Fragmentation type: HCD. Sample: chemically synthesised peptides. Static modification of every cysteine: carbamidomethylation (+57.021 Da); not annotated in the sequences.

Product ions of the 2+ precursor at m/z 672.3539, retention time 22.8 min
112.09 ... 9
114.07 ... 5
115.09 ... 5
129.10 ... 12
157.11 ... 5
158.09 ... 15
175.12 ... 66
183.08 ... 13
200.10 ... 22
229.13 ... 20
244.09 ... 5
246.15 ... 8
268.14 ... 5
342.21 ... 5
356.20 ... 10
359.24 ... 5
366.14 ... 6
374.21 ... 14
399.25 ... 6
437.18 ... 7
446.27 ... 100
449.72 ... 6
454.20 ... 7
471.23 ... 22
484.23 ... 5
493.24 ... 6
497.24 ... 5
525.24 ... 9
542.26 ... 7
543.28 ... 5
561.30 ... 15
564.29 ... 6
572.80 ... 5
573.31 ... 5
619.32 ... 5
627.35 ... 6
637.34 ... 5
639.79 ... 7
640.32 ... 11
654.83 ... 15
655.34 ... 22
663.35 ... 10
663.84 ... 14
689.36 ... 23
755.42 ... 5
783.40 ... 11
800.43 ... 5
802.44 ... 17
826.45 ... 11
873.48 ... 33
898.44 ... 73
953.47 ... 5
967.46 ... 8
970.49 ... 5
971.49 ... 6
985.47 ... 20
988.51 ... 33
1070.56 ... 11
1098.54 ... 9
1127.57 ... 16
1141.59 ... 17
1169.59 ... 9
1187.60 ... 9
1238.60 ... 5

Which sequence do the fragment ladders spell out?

With a charge of 2+, the precursor at m/z 672.3539 amounts to 1342.693 Da as a neutral molecule.

y ions read from the C-terminal end; the starting point is water plus a proton (19.018):
y1 175.12: +156.10 = R
y2 246.15: +71.03 = A
y3 359.24: +113.09 = L/I
y4 446.27: +87.03 = S
y5 561.30: +115.03 = D
y6 689.36: +128.06 = Q
y7 802.44: +113.08 = L/I
y8 873.48: +71.04 = A
y9 988.51: +115.03 = D
Remainder from the last y ion to MH+: 355.19 = an unassigned stretch

Stepping through the b ions from the N-terminus, beginning from a proton (1.007):
b2 200.10: +199.09 = a mass that would fit A + Q
b3 356.20: +156.10 = R
b4 471.23: +115.03 = D
b5 542.26: +71.03 = A
b6 655.34: +113.08 = L/I
b7 783.40: +128.06 = Q
b8 898.44: +115.04 = D
b9 985.47: +87.03 = S
b10 1098.54: +113.07 = L/I
b11 1169.59: +71.05 = A
Going from the last b ion to the whole peptide (MH+ minus water): 156.10 = R

What the steps support is [gap 199.09]RDALQDSLAR; they leave the rest open. L stands for leucine or isoleucine, which have the same mass.

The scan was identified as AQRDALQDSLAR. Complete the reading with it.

AQ accounts for the 199.09 gap (calc. 199.096).
Peptide mass: 1342.695 Da (calculated).

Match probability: 0.99
Fragment ions:
- 112.09: imm(R-NH3)
- 157.11: y1-H2O
- 158.09: y1-NH3
- 175.12: y1
- 183.08: b2-NH3
- 200.10: b2
- 229.13: y2-NH3
- 244.09: int. QD
- 246.15: y2
- 342.21: y3-NH3
- 356.20: b3
- 359.24: y3
- 446.27: y4
- 449.72: b8^2+
- 454.20: b4-NH3
- 471.23: b4
- 484.23: b9-H2O^2+
- 493.24: b9^2+
- 525.24: b5-NH3
- 542.26: b5
- 561.30: y5
- 564.29: y10-NH3^2+
- 572.80: y10^2+
- 627.35: a6
- 637.34: b6-H2O
- 655.34: b6
- 663.35: p-H2O^2+
- 663.84: p-NH3^2+
- 689.36: y6
- 755.42: a7
- 783.40: b7
- 802.44: y7
- 873.48: y8
- 898.44: b8
- 967.46: b9-H2O
- 970.49: y9-H2O
- 971.49: y9-NH3
- 985.47: b9
- 988.51: y9
- 1070.56: a10
- 1098.54: b10
- 1127.57: y10-NH3
- 1141.59: a11
- 1169.59: b11